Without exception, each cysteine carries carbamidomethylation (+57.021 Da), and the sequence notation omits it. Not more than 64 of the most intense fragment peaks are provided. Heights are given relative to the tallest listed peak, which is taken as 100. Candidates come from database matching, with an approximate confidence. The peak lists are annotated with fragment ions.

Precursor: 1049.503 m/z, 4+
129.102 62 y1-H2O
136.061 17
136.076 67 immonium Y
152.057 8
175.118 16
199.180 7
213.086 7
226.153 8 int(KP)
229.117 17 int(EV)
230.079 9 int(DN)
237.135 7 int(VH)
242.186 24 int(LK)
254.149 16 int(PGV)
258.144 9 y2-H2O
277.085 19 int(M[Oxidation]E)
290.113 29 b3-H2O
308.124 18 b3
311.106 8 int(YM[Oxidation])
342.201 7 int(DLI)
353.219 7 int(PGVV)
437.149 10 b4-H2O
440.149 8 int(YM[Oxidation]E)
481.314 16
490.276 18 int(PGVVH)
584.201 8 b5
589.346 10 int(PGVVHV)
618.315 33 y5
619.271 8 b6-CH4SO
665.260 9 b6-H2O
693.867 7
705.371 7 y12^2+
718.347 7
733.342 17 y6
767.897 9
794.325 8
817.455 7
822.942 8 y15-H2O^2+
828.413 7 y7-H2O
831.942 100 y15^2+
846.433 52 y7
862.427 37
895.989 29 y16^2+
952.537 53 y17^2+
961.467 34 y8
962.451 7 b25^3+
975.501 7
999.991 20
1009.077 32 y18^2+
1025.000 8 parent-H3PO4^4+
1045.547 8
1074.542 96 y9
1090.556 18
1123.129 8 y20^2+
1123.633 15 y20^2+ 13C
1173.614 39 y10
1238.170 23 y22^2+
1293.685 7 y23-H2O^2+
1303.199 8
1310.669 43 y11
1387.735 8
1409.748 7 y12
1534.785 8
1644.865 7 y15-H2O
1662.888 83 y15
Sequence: GSYM[Oxidation]EVEDNRS[Phospho]QVETEDLILKPGVVHVIDIDRGEEK
Confidence: 80%
Also possible: GSYM[Oxidation]EVEDNRSQVET[Phospho]EDLILKPGVVHVIDIDRGEEK 5%
These differ only in where the modification sits.
Protein match: Aquaporin-4 (Aqp4, P55088)

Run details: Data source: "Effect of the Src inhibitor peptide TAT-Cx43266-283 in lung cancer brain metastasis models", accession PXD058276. Biological source: Mus musculus. Sample details: extract: phosphopeptides (titanium dioxide enrichment). Protein digestion was performed with trypsin. Measurements were performed with Q Exactive as the instrument.